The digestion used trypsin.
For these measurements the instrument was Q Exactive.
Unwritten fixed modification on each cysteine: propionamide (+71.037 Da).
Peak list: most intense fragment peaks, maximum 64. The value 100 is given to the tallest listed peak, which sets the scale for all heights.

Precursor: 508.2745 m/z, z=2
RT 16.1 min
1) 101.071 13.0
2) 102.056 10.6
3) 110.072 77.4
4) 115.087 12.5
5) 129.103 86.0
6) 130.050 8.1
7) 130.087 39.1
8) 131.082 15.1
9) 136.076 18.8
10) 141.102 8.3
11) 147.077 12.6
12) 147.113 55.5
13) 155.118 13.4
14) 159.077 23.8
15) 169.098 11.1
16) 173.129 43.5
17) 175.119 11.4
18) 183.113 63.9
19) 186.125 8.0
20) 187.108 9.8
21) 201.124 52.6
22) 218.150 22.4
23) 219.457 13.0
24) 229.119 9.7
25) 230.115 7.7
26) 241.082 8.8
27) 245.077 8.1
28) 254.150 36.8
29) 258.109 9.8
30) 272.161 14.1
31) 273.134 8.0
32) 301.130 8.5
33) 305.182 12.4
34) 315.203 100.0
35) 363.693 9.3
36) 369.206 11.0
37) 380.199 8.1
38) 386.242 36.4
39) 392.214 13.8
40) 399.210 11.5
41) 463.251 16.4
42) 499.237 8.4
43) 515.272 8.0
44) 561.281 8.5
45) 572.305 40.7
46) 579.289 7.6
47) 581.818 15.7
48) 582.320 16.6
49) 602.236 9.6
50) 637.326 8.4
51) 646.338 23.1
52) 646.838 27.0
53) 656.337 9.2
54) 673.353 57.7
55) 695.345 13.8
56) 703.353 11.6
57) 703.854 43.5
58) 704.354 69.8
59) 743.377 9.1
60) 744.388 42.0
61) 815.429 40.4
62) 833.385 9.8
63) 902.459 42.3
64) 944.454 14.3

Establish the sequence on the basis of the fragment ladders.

Charge 2+ and m/z 508.2745 put the neutral mass of the precursor at 1014.534 Da.

The y series is read from the C-terminus and starts from water plus a proton (19.018):
y1 147.113: +128.095 = K
y2 218.150: +71.037 = A
y3 315.203: +97.053 = P
y4 386.242: +71.039 = A
y 572.305: +186.063 = possibly W, or A + D, or E + G
y 673.353: +101.048 = T
y 744.388: +71.035 = A
y 815.429: +71.041 = A
y 902.459: +87.030 = S
From the last y ion up to MH+: 113.08 = L/I

We read the b series from the N-terminus, starting from a proton (1.007):
b2 201.124: +200.117 = possibly L/I + S, or T + V
b3 272.161: +71.037 = A

Combined: LSAAT[186.063]APAK. These steps give only the mass of each gap. Mass does not tell L from I, so L stands for either.

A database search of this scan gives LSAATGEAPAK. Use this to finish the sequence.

Gap 186.063 -> GE (186.064)
Whole peptide: calculated 1014.535 Da, measured 1014.534.

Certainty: 99%
Peak identities:
| m/z | ion |
|---|---|
| 147.11 | y1 +K |
| 218.15 | y2 +A |
| 315.20 | y3 +P |
| 386.24 | y4 +A |
| 572.31 | y6 +GE |
| 673.35 | y7 +T |
| 744.39 | y8 +A |
| 815.43 | y9 +A |
| 902.46 | y10 +S |
| 201.12 | b2 +LS |
| 272.16 | b3 +A |
| 129.10 | y1-18 |
| 130.09 | y1-17 |
| 363.69 | y8-18^2+ |
| 399.21 | y9-18^2+ |
| 183.11 | b2-18 |
| 254.15 | b3-18 |
| 173.13 | a2 |
| 131.08 | int(SA-28) |
| 141.10 | int(AP-28) |
| 159.08 | int(SA) |
| 169.10 | int(AP) |
| 230.12 | int(SAA) |
| 258.11 | int(GEA) |
| 102.06 | imm. E |